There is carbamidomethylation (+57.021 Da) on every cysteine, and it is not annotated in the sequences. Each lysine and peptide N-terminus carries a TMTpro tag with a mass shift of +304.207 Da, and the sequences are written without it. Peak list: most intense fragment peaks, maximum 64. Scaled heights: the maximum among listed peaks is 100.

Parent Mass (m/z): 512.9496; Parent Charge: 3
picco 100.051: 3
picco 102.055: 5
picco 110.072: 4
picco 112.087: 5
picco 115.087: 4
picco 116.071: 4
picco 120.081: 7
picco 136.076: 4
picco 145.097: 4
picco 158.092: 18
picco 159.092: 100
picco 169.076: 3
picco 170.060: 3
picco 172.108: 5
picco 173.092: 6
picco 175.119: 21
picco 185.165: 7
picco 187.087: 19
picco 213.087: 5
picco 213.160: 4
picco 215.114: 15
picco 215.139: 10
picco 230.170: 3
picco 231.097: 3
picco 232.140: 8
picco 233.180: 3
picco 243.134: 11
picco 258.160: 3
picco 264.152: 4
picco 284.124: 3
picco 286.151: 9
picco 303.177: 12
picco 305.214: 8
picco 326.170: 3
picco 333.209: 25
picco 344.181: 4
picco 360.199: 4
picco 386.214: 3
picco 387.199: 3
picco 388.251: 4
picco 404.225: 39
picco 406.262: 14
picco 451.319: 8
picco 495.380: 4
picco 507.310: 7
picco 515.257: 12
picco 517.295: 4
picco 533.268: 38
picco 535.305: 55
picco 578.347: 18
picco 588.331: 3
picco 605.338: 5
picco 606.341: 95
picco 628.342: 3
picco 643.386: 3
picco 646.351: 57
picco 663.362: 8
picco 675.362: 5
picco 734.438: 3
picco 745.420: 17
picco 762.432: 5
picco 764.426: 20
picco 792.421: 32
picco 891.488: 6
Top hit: TEAWVLETAGR
Certainty: very high
PTMs: only the fixed ones
Formula: C62[13C]7H110N16[15N]2O21
Calculated monoisotopic mass: 1535.8268 Da
Share of listed intensity explained: 83%
Cleavages seen: 10 of 10
Source protein: Secernin-2 (SCRN2, Q96FV2)
Position in protein: 167-177
Protein's organism: Homo sapiens
Stretches of unproven order: none
Labelled peaks:
picco 100.051: 3 = none
picco 102.055: 5 = imm(E)
picco 110.072: 4 = none
picco 112.087: 5 = imm(R-NH3)
picco 115.087: 4 = none
picco 116.071: 4 = none
picco 120.081: 7 = none
picco 136.076: 4 = none
picco 145.097: 4 = internal TA-CO
picco 158.092: 18 = y(1)-NH3+
picco 159.092: 100 = imm(W)
picco 169.076: 3 = none
picco 170.060: 3 = none
picco 172.108: 5 = none
picco 173.092: 6 = internal TA
picco 175.119: 21 = y(1)+
picco 185.165: 7 = internal VL-CO
picco 187.087: 19 = none
picco 213.087: 5 = internal ET-H2O
picco 213.160: 4 = internal VL
picco 215.114: 15 = y(2)-NH3+
picco 215.139: 10 = internal LE-CO
picco 230.170: 3 = none
picco 231.097: 3 = internal ET
picco 232.140: 8 = y(2)+
picco 233.180: 3 = none
picco 243.134: 11 = internal LE
picco 258.160: 3 = none
picco 264.152: 4 = none
picco 284.124: 3 = none
picco 286.151: 9 = y(3)-NH3+
picco 303.177: 12 = y(3)+
picco 305.214: 8 = cleaved tag
picco 326.170: 3 = internal LET-H2O
picco 333.209: 25 = none
picco 344.181: 4 = internal LET
picco 360.199: 4 = none
picco 386.214: 3 = y(4)-H2O+
picco 387.199: 3 = y(4)-NH3+
picco 388.251: 4 = none
picco 404.225: 39 = y(4)+
picco 406.262: 14 = b(1)+
picco 451.319: 8 = none
picco 495.380: 4 = none
picco 507.310: 7 = a(2)+
picco 515.257: 12 = y(5)-H2O+
picco 517.295: 4 = b(2)-H2O+
picco 533.268: 38 = y(5)+
picco 535.305: 55 = b(2)+
picco 578.347: 18 = a(3)+
picco 588.331: 3 = b(3)-H2O+
picco 605.338: 5 = none
picco 606.341: 95 = b(3)+
picco 628.342: 3 = y(6)-H2O+
picco 643.386: 3 = none
picco 646.351: 57 = y(6)+
picco 663.362: 8 = none
picco 675.362: 5 = none
picco 734.438: 3 = none
picco 745.420: 17 = y(7)+
picco 762.432: 5 = none
picco 764.426: 20 = a(4)+
picco 792.421: 32 = b(4)+
picco 891.488: 6 = b(5)+

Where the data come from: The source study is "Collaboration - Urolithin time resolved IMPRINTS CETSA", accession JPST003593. Material from Homo sapiens was analysed. Sample details: strain: HEK293; material: cells; fraction: 8. Digestion was done with trypsin. MS/MS on Q Exactive, fragmentation by HCD.